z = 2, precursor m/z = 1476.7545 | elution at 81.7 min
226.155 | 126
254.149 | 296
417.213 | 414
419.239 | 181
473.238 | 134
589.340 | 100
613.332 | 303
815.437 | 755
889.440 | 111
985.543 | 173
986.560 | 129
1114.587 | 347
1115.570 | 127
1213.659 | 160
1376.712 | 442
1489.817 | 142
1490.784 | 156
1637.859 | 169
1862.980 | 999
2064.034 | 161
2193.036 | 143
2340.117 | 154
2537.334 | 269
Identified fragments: 226.16 = a2, 254.15 = b2, 417.21 = b3, 419.24 = y3, 473.24 = PVFE internal, 589.34 = y5, 613.33 = b5, 815.44 = y7, 889.44 = b7, 985.54 = y9, 1114.59 = y10, 1213.66 = y11, 1376.71 = y12, 1489.82 = y13, 1862.98 = y16, 2064.03 = y18, 2340.12 = y20
Top candidate: [Carbamidomethyl]-VPYPVFESNPEFLYVEGLPEGIPFR
Assignment confidence: moderate
Competing matches: nothing close
Neutral mass: 2951.494 Da

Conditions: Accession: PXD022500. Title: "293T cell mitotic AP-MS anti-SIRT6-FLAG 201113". The origin of the sample is Homo sapiens. Experimental condition: strain: HEK293T; material: cells; treatment: paclitaxel (mitotic arrest); time: mitosis; medium: DMEM with 10% fetal bovine serum; extract: anti-FLAG immunoprecipitation, in-gel digest. Digestion was done with trypsin. Instrument: Q Exactive HF, HCD.